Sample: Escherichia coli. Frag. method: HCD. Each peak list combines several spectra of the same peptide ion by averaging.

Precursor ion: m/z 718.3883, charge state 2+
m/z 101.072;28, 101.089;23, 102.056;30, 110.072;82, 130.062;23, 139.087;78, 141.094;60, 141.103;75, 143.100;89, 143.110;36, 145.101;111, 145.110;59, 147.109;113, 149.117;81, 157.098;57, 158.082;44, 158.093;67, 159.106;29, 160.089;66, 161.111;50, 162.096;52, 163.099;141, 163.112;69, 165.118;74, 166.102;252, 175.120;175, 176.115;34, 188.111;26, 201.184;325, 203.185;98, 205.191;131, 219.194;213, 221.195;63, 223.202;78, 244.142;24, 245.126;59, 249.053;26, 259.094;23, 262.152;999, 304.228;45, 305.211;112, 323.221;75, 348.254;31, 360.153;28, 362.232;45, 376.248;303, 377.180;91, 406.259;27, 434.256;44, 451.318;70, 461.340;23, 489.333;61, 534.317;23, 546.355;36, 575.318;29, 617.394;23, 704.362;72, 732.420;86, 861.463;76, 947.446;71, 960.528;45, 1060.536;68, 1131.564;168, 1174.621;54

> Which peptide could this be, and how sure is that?
(itraq8)-ALGADEVVN(deam)SR (prob. 99%)

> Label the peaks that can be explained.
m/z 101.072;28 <?>, 101.089;23 <?>, 102.056;30 <immonium E>, 110.072;82 <?>, 130.062;23 <?>, 139.087;78 <?>, 141.094;60 <?>, 141.103;75 <?>, 143.100;89 <?>, 143.110;36 <?>, 145.101;111 <?>, 145.110;59 <?>, 147.109;113 <?>, 149.117;81 <?>, 157.098;57 <?>, 158.082;44 <?>, 158.093;67 <y1-NH3>, 159.106;29 <?>, 160.089;66 <?>, 161.111;50 <?>, 162.096;52 <?>, 163.099;141 <?>, 163.112;69 <?>, 165.118;74 <?>, 166.102;252 <?>, 175.120;175 <y1>, 176.115;34 <?>, 188.111;26 <?>, 201.184;325 <?>, 203.185;98 <?>, 205.191;131 <?>, 219.194;213 <?>, 221.195;63 <?>, 223.202;78 <?>, 244.142;24 <y2-H2O>, 245.126;59 <y2-NH3>, 249.053;26 <?>, 259.094;23 <?>, 262.152;999 <y2>, 304.228;45 <?>, 305.211;112 <cleaved tag>, 323.221;75 <?>, 348.254;31 <a1>, 360.153;28 <y3-NH3>, 362.232;45 <?>, 376.248;303 <b1>, 377.180;91 <y3>, 406.259;27 <?>, 434.256;44 <?>, 451.318;70 <?>, 461.340;23 <a2>, 489.333;61 <b2>, 534.317;23 <?>, 546.355;36 <b3>, 575.318;29 <y5>, 617.394;23 <b4>, 704.362;72 <y6>, 732.420;86 <b5>, 861.463;76 <b6>, 947.446;71 <y9>, 960.528;45 <b7>, 1060.536;68 <y10>, 1131.564;168 <?>, 1174.621;54 <b9>

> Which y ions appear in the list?
y1, y2, y3, y5, y6, y9 and y10.

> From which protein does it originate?
Aldehyde reductase YahK (yahK, P75691), residues 216 to 226.